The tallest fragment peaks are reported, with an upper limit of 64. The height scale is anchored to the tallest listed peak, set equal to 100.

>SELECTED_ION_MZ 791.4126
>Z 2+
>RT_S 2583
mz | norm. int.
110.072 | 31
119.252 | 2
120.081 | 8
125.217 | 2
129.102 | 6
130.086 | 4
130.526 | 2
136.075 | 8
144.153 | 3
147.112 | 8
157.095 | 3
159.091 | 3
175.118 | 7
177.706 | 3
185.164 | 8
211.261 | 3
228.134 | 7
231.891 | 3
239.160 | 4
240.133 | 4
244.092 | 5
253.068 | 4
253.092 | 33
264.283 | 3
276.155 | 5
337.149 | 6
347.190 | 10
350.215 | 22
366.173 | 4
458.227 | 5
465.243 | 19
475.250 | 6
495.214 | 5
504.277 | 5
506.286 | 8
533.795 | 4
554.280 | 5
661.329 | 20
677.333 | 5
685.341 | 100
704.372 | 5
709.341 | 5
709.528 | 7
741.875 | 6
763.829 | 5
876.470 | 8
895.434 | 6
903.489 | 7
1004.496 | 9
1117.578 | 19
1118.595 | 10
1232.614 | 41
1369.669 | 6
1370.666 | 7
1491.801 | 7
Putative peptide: VIHDIETLWQAEK
Match confidence: 0.99
Other contenders: nothing close
Chemical formula: C72H112N18O22
Precursor mass error: -5.8 ppm
Protein: Peroxisome proliferator-activated receptor delta (PPARD, Q03181)
Protein positions: 212-224
Organism: Homo sapiens
Precursor neutral mass: 1580.811 Da
Fragment annotation: 110.072 -> imm(H), 129.102 -> y1-H2O, 130.086 -> y1-NH3, 147.112 -> y1, 159.091 -> imm(W), 185.164 -> a2, 253.092 -> HD internal, 276.155 -> y2, 347.190 -> y3, 350.215 -> b3, 366.173 -> IHD internal, 458.227 -> y4-NH3, 465.243 -> b4, 475.250 -> y4, 495.214 -> HDIE internal, 661.329 -> y5, 685.341 -> y11++, 741.875 -> y12++, 903.489 -> b8-H2O, 1004.496 -> y8, 1117.578 -> y9, 1232.614 -> y10, 1369.669 -> y11, 1370.666 -> y11 13C

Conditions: Sample source (organism): Homo sapiens. Fragmentation by HCD.